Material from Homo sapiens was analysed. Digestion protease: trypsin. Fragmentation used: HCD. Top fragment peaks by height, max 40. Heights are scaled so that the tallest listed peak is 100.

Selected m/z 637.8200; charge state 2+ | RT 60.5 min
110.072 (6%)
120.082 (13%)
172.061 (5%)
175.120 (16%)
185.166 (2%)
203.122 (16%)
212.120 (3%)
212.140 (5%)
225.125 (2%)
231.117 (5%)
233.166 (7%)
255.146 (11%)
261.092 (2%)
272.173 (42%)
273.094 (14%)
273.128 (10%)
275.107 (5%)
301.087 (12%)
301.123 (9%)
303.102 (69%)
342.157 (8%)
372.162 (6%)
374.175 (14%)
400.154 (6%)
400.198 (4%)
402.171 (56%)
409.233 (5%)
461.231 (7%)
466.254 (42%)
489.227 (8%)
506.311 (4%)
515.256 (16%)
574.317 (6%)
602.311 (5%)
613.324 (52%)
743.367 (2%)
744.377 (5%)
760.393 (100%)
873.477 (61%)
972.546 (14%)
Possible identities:
* [+42.0106]-EMVIFFGHPR (high)
Modifications: acetylation on the N-terminus | Elemental formula: C60H87N15O14S | Monoisotopic mass: 1273.6278 Da | Bond coverage: 9 of 9 | Observed mass: 1273.625 Da
Fragment assignments:
| m/z | ion |
|---|---|
| 110.07 | imm. H |
| 120.08 | imm. F |
| 172.06 | b1 |
| 175.12 | y1 |
| 203.12 | int. MV-CO |
| 231.12 | int. MV |
| 255.15 | y2-NH3 |
| 272.17 | y2 |
| 275.11 | a2 |
| 303.10 | b2 |
| 342.16 | int. FGH |
| 374.18 | a3 |
| 402.17 | b3 |
| 409.23 | y3 |
| 466.25 | y4 |
| 489.23 | int. FFGH |
| 515.26 | b4 |
| 613.32 | y5 |
| 743.37 | y6-NH3 |
| 760.39 | y6 |
| 873.48 | y7 |
| 972.55 | y8 |